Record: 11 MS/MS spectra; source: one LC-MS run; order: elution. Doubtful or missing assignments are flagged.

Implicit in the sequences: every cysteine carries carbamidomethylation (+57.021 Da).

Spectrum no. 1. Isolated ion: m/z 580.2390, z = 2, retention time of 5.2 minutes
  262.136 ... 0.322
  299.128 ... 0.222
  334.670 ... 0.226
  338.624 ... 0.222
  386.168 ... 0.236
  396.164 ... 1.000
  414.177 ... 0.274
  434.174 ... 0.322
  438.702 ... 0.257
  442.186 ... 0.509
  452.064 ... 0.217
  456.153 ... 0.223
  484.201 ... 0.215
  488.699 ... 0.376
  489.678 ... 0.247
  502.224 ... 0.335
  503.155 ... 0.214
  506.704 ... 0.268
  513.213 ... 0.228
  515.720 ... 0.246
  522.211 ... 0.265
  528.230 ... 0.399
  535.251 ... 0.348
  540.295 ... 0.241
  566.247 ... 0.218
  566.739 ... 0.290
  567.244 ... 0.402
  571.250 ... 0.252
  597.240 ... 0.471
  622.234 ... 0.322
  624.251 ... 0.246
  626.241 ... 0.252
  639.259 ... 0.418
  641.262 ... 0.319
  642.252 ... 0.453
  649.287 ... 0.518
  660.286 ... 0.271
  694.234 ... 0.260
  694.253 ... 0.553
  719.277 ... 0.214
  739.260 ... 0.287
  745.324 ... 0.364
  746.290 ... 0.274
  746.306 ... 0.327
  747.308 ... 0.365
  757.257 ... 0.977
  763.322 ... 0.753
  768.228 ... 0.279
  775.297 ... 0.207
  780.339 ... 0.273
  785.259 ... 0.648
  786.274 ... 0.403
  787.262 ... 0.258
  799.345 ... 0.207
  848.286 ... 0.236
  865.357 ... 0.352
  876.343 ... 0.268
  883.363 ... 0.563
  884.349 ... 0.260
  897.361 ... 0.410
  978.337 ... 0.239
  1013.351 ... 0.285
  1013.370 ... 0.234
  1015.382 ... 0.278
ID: FEHN[Ammonia-loss]NCLDK
Confidence: 70%
Also possible: FEHNN[Ammonia-loss]CLDK - 5%
Measured neutral mass: 1158.463 Da
Annotated peaks, taking the likeliest candidate:
m/z 262.14: y(2)+
m/z 535.25: y(4)+
m/z 649.29: y(5)+
m/z 746.31: y(6)+
m/z 883.36: y(7)+
m/z 442.19: y(7)++
m/z 506.70: y(8)++
m/z 414.18: b(3)+
m/z 785.26: b(6)+
m/z 1013.37: b(8)+
m/z 865.36: y(7)-H2O+
m/z 396.16: b(3)-H2O+
m/z 768.23: b(6)-NH3+

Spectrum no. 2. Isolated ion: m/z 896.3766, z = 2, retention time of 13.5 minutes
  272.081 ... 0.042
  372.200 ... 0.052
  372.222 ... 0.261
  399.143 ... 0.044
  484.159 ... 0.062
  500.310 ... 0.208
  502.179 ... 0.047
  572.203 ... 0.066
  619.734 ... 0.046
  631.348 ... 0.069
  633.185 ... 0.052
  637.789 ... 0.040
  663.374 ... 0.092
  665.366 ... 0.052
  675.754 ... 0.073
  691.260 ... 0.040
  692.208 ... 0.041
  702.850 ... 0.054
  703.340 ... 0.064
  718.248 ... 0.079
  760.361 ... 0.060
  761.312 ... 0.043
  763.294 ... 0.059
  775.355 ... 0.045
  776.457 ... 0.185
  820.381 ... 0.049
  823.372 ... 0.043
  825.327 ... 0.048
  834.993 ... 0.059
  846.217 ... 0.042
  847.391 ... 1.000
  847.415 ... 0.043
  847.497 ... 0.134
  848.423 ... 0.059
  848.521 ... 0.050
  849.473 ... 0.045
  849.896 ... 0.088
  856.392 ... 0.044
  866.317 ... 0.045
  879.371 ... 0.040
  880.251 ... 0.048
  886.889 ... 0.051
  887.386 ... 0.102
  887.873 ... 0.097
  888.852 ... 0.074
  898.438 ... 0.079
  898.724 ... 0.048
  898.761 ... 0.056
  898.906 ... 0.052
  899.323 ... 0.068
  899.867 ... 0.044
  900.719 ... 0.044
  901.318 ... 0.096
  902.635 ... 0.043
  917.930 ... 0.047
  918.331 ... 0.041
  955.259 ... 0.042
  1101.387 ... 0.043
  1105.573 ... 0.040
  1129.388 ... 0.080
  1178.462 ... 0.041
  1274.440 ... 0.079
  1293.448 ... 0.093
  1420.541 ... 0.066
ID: SSDTES[Phospho]EEALYKPGAK
Confidence: 70%
Also possible: SSDT[Phospho]ESEEALYKPGAK - 25%
Measured neutral mass: 1790.739 Da
Annotated peaks, taking the likeliest candidate:
m/z 372.22: y(4)+
m/z 500.31: y(5)+
m/z 663.37: y(6)+
m/z 776.46: y(7)+
m/z 847.50: y(8)+
m/z 1105.57: y(10)+
m/z 1129.39: b(10)+
m/z 1420.54: b(12)+
m/z 702.85: y(13)-H3PO4++
m/z 760.36: y(14)-H3PO4++
m/z 272.08: b(3)-H2O+
m/z 502.18: b(5)-H2O+
m/z 718.25: b(7)-H3PO4+
m/z 918.33: b(9)-H3PO4+
m/z 1274.44: b(11)-H2O+
m/z 1101.39: a(10)+
m/z 847.39: prec-H3PO4++
m/z 887.39: prec-H2O++
m/z 887.87: prec-NH3++

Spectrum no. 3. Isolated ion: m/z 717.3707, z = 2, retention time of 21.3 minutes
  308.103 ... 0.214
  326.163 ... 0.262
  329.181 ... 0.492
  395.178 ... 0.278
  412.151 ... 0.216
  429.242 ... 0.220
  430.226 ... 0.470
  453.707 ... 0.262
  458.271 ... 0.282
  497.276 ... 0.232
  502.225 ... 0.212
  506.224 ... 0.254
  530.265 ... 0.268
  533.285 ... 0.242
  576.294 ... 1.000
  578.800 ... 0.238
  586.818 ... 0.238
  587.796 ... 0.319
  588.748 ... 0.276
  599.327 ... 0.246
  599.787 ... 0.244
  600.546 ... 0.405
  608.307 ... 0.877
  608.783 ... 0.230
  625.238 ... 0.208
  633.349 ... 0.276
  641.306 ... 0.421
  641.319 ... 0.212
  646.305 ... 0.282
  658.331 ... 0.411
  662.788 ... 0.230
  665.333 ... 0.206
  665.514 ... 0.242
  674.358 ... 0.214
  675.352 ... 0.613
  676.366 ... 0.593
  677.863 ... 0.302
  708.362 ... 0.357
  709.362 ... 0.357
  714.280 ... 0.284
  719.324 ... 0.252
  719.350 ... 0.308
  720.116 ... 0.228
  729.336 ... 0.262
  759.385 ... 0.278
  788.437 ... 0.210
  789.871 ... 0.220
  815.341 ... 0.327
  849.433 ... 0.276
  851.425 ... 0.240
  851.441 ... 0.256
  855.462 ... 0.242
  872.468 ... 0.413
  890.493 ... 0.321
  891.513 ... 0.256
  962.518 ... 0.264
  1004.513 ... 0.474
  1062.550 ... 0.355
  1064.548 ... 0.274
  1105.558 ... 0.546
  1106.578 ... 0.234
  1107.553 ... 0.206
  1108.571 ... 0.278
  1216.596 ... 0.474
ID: SLQTDTIVEEK[Carbamyl]K
Confidence: 25%
Also possible: SLQTDTIVEEKK[Carbamyl] - 10%
Measured neutral mass: 1432.727 Da
Annotated peaks, taking the likeliest candidate:
m/z 576.29: y(4)+
m/z 675.35: y(5)+
m/z 788.44: y(6)+
m/z 1004.51: y(8)+
m/z 1105.56: y(9)+
m/z 329.18: b(3)+
m/z 430.23: b(4)+
m/z 646.31: b(6)+
m/z 759.39: b(7)+
m/z 429.24: y(3)-H2O+
m/z 658.33: y(5)-NH3+
m/z 872.47: y(7)-NH3+
m/z 1216.60: y(10)-NH3+
m/z 608.31: y(10)-H2O++
m/z 665.33: y(11)-NH3++
m/z 708.36: prec-H2O++

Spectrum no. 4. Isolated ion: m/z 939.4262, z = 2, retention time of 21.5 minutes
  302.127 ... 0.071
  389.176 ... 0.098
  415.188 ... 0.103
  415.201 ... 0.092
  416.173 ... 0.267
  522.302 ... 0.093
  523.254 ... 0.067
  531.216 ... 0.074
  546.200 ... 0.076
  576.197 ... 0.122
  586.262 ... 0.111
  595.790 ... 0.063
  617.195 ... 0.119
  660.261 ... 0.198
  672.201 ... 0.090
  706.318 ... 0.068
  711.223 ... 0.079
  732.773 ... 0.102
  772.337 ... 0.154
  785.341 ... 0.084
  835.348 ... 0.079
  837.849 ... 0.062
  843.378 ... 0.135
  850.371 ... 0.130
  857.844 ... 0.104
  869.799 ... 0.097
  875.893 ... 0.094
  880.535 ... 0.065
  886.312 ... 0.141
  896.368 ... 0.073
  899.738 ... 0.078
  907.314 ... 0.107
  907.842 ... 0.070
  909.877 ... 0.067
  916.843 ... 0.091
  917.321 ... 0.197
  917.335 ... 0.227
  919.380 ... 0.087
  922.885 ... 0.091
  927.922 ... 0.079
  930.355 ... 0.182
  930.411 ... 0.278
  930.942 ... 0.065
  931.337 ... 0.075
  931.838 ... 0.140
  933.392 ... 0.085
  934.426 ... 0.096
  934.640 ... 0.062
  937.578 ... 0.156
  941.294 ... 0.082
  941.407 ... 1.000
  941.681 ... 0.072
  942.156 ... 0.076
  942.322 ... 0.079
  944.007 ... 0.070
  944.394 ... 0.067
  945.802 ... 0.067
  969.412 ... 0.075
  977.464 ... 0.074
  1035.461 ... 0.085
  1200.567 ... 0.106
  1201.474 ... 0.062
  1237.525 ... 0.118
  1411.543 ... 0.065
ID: EREDEIATVECINN[Deamidated]GK
Confidence: 65%
Measured neutral mass: 1876.838 Da
Annotated peaks:
m/z 706.32: y(6)+
m/z 835.35: y(7)+
m/z 934.43: y(8)+
m/z 1035.46: y(9)+
m/z 415.19: b(3)+
m/z 772.34: b(6)+
m/z 843.38: b(7)+
m/z 837.85: b(14)++
m/z 302.13: y(3)-NH3+
m/z 416.17: y(4)-NH3+
m/z 857.84: b(15)-NH3++
m/z 930.41: prec-H2O++

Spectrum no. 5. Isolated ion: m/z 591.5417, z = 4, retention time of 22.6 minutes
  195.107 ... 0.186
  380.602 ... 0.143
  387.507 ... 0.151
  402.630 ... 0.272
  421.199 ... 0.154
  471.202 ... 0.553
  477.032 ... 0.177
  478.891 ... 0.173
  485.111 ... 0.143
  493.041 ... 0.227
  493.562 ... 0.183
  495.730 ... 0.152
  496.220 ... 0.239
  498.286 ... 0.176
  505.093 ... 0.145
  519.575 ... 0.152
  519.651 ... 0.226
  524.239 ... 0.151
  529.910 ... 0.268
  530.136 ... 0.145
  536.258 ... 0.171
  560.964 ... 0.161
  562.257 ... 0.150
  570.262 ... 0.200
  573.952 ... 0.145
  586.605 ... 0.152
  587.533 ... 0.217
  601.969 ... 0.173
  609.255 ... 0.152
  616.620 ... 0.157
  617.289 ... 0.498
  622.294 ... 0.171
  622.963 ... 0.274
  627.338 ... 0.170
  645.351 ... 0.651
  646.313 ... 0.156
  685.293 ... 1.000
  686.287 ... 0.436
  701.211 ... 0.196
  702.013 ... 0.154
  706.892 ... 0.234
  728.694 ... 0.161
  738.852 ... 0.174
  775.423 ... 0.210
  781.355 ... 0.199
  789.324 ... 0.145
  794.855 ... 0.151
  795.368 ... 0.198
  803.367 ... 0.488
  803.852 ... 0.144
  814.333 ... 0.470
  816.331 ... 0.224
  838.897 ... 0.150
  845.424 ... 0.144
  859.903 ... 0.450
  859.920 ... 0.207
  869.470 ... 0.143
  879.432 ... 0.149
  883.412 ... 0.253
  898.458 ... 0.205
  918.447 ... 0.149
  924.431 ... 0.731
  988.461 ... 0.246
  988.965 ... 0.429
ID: QTMQVDE[Dehydrated]HARPQTTLEQLQK
Confidence: 15%
Also possible: QTMQVD[Dehydrated]EHARPQTTLEQLQK - 10%; QT[Dehydrated]MQVDEHARPQTTLEQLQK - 10%
Measured neutral mass: 2362.138 Da
Annotated peaks, taking the likeliest candidate:
m/z 645.35: y(5)+
m/z 706.89: y(12)++
m/z 775.42: y(13)++
m/z 814.33: b(7)+
m/z 803.37: b(14)++
m/z 859.92: b(15)++
m/z 924.43: b(16)++
m/z 616.62: b(16)+++
m/z 988.46: b(17)++
m/z 627.34: y(5)-H2O+
m/z 879.43: y(15)-H2O++
m/z 471.20: b(4)-H2O+
m/z 570.26: b(5)-H2O+
m/z 685.29: b(6)-H2O+
m/z 794.86: b(14)-NH3++
m/z 988.97: b(17)++ 13C

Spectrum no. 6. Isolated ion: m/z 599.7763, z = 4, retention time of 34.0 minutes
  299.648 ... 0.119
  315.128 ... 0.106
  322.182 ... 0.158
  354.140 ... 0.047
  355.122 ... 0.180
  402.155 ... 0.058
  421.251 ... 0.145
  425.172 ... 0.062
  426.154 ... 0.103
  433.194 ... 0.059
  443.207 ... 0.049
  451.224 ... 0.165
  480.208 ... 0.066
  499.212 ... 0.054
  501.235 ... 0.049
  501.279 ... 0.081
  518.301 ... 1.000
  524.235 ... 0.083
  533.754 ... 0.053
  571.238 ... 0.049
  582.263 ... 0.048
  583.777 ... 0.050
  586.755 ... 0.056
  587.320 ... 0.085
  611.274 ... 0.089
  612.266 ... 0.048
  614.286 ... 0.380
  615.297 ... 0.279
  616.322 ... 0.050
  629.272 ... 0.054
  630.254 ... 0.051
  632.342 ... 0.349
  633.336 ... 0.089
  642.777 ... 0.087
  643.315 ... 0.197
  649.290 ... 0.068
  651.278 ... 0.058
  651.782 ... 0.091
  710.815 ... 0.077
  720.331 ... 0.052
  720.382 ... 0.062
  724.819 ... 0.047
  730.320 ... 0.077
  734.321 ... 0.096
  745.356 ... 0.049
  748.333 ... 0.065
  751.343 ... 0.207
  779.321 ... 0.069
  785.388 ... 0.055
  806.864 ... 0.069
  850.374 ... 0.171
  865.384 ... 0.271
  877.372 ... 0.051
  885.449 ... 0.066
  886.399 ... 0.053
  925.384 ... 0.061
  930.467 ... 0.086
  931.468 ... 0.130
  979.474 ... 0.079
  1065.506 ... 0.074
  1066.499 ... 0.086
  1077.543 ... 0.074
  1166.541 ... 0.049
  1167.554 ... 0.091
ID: QENAVS[Dehydrated]HHTWEFQTSNPVFR
Confidence: 40%
Also possible: QENAVSHHT[Dehydrated]WEFQTSNPVFR - 35%; QENAVSHHTWE[Dehydrated]FQTSNPVFR - 5%
Measured neutral mass: 2395.076 Da
Annotated peaks, taking the likeliest candidate:
m/z 322.18: y(2)+
m/z 421.25: y(3)+
m/z 518.30: y(4)+
m/z 632.34: y(5)+
m/z 611.27: b(6)+
m/z 748.33: b(7)+
m/z 443.21: b(8)++
m/z 586.76: b(10)++
m/z 651.28: b(11)++
m/z 724.82: b(12)++
m/z 501.28: y(4)-NH3+
m/z 930.47: y(8)-H2O+
m/z 931.47: y(8)-NH3+
m/z 1077.54: y(9)-H2O+
m/z 354.14: b(3)-H2O+
m/z 355.12: b(3)-NH3+
m/z 425.17: b(4)-H2O+
m/z 426.15: b(4)-NH3+
m/z 524.24: b(5)-H2O+
m/z 730.32: b(7)-H2O+
m/z 642.78: b(11)-NH3++
m/z 720.33: a(7)+
m/z 315.13: ENA internal
m/z 651.78: b(11)++ 13C

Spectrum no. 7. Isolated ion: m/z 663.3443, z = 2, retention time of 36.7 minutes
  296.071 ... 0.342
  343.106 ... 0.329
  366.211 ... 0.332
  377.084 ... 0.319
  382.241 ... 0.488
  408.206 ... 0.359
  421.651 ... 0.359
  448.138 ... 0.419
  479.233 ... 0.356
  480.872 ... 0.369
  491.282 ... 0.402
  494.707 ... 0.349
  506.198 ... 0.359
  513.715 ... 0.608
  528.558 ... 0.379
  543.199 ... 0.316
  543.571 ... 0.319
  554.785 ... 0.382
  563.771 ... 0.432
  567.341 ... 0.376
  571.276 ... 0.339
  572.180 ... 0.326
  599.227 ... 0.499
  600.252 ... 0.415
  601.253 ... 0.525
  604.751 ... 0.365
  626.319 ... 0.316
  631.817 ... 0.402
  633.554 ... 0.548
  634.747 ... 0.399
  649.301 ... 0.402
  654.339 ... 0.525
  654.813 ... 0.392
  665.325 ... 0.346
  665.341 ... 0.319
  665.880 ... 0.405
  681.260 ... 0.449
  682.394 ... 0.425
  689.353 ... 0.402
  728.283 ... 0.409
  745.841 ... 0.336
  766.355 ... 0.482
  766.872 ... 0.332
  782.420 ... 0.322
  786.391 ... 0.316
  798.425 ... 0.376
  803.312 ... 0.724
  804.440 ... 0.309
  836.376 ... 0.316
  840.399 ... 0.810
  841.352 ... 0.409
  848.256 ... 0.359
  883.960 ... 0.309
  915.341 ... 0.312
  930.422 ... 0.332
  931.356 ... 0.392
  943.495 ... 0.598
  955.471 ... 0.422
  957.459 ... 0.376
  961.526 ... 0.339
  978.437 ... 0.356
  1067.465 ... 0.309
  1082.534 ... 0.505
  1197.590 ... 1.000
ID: KLEAPDADELPK
Confidence: 40%
Measured neutral mass: 1324.674 Da
Annotated peaks:
m/z 955.47: y(9)+
m/z 1197.59: y(11)+
m/z 654.34: b(6)+
m/z 840.40: b(8)+
m/z 1082.53: b(10)+
m/z 1067.47: y(10)-NH3+

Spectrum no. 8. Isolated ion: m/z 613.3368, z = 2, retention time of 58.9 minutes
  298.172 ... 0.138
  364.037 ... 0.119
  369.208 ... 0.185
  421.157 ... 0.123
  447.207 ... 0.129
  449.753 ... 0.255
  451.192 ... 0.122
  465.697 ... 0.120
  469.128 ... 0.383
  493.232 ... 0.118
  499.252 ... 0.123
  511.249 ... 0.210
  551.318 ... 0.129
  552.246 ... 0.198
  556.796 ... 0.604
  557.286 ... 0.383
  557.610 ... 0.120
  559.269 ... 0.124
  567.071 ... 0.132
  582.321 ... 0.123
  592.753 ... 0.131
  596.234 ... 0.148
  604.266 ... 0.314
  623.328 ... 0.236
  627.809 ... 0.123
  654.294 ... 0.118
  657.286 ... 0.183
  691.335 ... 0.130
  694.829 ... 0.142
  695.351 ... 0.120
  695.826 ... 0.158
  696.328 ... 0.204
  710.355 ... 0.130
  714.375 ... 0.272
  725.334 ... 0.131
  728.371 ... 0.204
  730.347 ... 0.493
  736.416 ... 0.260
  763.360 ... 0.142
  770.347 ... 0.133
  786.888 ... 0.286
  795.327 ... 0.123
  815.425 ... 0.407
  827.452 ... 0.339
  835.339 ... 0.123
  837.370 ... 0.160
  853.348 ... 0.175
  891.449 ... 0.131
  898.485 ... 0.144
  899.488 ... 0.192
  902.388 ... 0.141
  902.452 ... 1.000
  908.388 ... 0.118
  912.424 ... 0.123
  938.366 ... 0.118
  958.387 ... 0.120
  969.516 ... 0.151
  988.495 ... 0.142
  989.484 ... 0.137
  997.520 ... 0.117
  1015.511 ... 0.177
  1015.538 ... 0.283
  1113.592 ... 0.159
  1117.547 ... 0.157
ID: LPLSTYFSAVK
Confidence: 90%
Also possible: LPISTYFSAVK - 10%
PTMs: none | Measured neutral mass: 1224.659 Da | Residues the ladder does not order: F7-K11
Annotated peaks, taking the likeliest candidate:
m/z 551.32: y(5)+
m/z 714.38: y(6)+
m/z 815.43: y(7)+
m/z 902.45: y(8)+
m/z 1015.54: y(9)+
m/z 556.80: y(10)++
m/z 997.52: y(9)-H2O+
m/z 891.45: b(8)-H2O+
m/z 298.17: PLS internal

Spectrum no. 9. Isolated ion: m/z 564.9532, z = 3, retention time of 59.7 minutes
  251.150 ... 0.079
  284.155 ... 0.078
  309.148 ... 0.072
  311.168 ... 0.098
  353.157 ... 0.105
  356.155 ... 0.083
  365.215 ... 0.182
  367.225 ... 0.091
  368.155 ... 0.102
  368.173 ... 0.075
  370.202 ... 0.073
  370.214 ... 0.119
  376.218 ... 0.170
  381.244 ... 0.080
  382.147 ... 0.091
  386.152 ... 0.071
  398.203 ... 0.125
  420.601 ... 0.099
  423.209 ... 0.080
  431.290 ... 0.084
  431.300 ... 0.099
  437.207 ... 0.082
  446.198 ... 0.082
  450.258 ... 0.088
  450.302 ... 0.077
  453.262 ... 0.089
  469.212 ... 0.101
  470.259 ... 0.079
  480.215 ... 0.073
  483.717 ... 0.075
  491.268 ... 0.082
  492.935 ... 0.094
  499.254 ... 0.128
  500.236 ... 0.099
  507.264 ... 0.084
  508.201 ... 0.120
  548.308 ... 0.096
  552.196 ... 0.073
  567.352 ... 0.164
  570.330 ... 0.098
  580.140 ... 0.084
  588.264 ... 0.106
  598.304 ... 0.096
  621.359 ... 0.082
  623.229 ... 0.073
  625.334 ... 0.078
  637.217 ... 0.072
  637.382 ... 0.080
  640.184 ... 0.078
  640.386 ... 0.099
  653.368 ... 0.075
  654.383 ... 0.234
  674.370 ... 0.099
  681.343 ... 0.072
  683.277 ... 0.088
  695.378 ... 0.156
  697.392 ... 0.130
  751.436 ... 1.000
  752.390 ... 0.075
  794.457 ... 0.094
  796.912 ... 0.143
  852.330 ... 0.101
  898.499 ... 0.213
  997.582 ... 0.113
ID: TSQS[Phospho]LVVFPSHLLGK
Confidence: 50%
Also possible: TS[Phospho]QSLVVFPSHLLGK - 30%; T[Phospho]SQSLVVFPSHLLGK - 10%
Measured neutral mass: 1691.838 Da
Annotated peaks, taking the likeliest candidate:
m/z 567.35: y(5)+
m/z 654.38: y(6)+
m/z 751.44: y(7)+
m/z 376.22: y(7)++
m/z 898.50: y(8)+
m/z 598.30: b(6)-H3PO4+
m/z 469.21: FPSH internal
m/z 548.31: PSHLL internal

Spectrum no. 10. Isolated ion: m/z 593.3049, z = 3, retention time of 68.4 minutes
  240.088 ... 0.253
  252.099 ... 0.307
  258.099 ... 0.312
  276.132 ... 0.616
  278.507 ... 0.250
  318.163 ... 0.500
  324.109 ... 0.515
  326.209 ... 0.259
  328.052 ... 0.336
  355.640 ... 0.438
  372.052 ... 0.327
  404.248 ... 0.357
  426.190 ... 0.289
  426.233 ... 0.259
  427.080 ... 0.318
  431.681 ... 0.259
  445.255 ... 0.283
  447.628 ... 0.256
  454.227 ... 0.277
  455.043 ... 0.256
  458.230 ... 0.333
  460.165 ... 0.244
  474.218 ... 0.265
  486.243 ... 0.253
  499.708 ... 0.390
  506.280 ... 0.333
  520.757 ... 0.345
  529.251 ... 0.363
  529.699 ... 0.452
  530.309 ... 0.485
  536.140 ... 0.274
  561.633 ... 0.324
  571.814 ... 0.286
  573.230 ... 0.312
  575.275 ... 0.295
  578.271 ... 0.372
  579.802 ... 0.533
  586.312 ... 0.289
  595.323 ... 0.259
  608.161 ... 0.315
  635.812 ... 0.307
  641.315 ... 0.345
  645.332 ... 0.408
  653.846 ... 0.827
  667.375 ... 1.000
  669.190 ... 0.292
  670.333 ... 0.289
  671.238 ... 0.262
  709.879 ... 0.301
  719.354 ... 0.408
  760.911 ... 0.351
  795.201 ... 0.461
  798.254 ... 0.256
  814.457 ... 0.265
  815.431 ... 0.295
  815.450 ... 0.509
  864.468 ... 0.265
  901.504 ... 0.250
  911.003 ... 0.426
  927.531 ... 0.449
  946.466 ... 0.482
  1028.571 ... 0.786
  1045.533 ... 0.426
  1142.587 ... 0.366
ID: EQTIYN[Deamidated]TIFHELIR
Confidence: 55%
Measured neutral mass: 1776.893 Da
Annotated peaks:
m/z 814.46: y(6)+
m/z 927.53: y(7)+
m/z 1028.57: y(8)+
m/z 653.85: y(10)++
m/z 760.91: y(12)++
m/z 506.28: y(8)-NH3++
m/z 645.33: y(10)-NH3++
m/z 454.23: b(4)-H2O+
m/z 946.47: b(8)-H2O+

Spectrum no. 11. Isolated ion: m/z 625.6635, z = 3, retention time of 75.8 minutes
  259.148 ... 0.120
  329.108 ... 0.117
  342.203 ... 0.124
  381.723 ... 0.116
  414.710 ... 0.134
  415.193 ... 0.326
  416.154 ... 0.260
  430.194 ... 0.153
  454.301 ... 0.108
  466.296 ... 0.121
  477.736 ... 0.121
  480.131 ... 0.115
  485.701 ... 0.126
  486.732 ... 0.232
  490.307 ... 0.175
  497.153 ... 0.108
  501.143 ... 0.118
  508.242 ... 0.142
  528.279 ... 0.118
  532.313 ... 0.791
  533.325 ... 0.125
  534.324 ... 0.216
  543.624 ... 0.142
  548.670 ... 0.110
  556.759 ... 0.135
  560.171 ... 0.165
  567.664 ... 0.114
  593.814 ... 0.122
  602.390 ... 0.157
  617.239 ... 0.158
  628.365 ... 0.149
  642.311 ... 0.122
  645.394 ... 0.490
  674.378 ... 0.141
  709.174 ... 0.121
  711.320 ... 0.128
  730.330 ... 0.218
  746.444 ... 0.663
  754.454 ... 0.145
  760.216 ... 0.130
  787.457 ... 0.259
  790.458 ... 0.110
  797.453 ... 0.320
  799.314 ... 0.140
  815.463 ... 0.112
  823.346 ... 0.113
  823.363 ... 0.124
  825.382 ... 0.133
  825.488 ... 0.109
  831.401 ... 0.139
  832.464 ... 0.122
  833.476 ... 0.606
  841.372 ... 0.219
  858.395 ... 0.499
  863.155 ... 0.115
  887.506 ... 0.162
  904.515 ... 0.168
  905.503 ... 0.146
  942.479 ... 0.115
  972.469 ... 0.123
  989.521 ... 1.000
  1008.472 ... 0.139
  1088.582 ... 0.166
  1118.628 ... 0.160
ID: LLDNWDTLASTLSK[Carbamyl]VR
Confidence: 40%
Measured neutral mass: 1873.969 Da
Annotated peaks:
m/z 532.31: y(4)+
m/z 645.39: y(5)+
m/z 746.44: y(6)+
m/z 833.48: y(7)+
m/z 904.52: y(8)+
m/z 1118.63: y(10)+
m/z 342.20: b(3)+
m/z 642.31: b(5)+
m/z 858.40: b(7)+
m/z 628.37: y(5)-NH3+
m/z 815.46: y(7)-H2O+
m/z 887.51: y(8)-NH3+
m/z 841.37: b(7)-NH3+
m/z 416.15: DNW internal

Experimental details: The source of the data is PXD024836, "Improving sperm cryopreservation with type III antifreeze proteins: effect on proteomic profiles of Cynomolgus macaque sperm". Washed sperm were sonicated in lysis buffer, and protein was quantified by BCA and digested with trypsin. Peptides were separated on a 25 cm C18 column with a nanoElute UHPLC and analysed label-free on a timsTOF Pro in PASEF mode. Sample details: organism: Macaca fascicularis; material: sperm. Proteolysis: trypsin. Which instrument? timsTOF Pro.